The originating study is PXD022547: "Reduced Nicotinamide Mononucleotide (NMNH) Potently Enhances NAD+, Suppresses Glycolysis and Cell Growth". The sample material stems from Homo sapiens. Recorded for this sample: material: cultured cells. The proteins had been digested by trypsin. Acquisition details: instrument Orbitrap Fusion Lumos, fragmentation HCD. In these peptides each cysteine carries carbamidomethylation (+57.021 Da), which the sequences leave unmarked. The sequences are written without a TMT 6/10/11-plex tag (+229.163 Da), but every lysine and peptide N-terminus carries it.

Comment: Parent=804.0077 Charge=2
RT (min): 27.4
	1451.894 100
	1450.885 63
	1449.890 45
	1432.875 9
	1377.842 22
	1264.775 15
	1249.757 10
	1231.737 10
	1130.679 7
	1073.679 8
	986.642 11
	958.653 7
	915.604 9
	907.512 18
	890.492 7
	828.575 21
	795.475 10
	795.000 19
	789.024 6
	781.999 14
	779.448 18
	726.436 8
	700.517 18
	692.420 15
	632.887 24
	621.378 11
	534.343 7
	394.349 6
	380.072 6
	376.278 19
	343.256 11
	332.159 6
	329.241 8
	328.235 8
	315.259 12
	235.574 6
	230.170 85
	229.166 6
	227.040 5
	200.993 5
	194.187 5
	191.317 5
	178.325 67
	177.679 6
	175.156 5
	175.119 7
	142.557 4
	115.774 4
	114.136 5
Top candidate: IKQSASGTK
How sure: 99%
Modifications: only the fixed ones
Precursor mass error: -0.9 ppm
Share of listed intensity explained: 44%
Bonds covered: 8 of 8
Order taken from the database: none
Annotation: tag ion (230.170); y8²⁺ (632.887); b3 (828.575); y1 (376.278); precursor-H2O²⁺ (795.000); b2 (700.517); y7 (907.512); y6 (779.448); y8 (1264.775); y5 (692.420); a1 (315.259); b5 (986.642); b1 (343.256); y4 (621.378); b8 (1231.737); b4 (915.604); b6 (1073.679); y3 (534.343); a5 (958.653); b7 (1130.679); y7-NH3 (890.492)